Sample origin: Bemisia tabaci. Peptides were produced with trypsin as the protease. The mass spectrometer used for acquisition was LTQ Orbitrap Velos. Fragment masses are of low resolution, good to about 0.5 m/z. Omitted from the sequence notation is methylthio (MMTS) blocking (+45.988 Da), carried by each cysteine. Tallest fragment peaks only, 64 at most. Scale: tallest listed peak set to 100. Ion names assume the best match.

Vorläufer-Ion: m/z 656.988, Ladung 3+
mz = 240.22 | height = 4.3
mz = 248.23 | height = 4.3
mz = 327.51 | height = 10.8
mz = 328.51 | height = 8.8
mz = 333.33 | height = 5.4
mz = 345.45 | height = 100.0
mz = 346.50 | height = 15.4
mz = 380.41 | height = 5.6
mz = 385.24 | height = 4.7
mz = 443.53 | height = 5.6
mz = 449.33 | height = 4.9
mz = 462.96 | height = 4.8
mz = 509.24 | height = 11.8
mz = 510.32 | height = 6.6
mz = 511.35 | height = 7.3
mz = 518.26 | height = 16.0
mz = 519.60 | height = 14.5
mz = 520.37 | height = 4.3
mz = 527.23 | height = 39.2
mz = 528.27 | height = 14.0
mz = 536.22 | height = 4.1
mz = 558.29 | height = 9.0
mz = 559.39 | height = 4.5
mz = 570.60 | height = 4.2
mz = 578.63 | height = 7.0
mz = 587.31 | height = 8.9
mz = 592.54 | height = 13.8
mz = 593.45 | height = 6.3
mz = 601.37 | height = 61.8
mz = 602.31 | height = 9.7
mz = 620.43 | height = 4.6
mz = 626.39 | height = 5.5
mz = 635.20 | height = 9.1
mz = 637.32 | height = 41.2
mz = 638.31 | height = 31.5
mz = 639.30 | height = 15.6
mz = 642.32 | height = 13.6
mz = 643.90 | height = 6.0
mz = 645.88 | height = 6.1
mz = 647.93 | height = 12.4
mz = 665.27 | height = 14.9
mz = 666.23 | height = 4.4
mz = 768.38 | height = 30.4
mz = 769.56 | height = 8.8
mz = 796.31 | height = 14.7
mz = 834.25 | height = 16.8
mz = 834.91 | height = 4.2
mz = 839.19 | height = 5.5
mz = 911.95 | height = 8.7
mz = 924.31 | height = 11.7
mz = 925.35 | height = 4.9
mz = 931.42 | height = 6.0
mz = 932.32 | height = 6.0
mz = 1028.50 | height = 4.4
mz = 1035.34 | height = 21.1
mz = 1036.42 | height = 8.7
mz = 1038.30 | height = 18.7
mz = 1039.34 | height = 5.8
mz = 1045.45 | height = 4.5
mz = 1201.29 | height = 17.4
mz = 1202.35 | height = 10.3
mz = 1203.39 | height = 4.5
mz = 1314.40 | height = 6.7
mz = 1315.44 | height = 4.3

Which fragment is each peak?
y5: 558.29
y7 +IP: 768.38
y8 +Y: 931.42
y9 +N: 1045.45
y10++ +Q: 587.31
b4: 536.22
b5 +E: 665.27
b6 +M: 796.31
b7 +Q: 924.31
b8 +N: 1038.30
b8++: 519.60
b9 +Y: 1201.29
b9++: 601.37
b10 +I: 1314.40
b15++: 911.95
y9-NH3: 1028.50
y11-H2O++: 643.90
b4-H2O: 518.26
y6-H2O or a5: 637.32
b5 13C: 666.23
y7 13C: 769.56
b7 13C: 925.35
b8 13C: 1039.34
b9 13C: 1202.35
b10 13C: 1315.44

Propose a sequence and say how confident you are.
RYESEMQNYIPPKGEK - near certain

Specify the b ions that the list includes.
b4, b5, b6, b7, b8, b9, b10 and b15.

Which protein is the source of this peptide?
HMG box domain-containing protein (BEMITA_LOCUS14075, A0A9P0ALQ2), residues 220 to 235.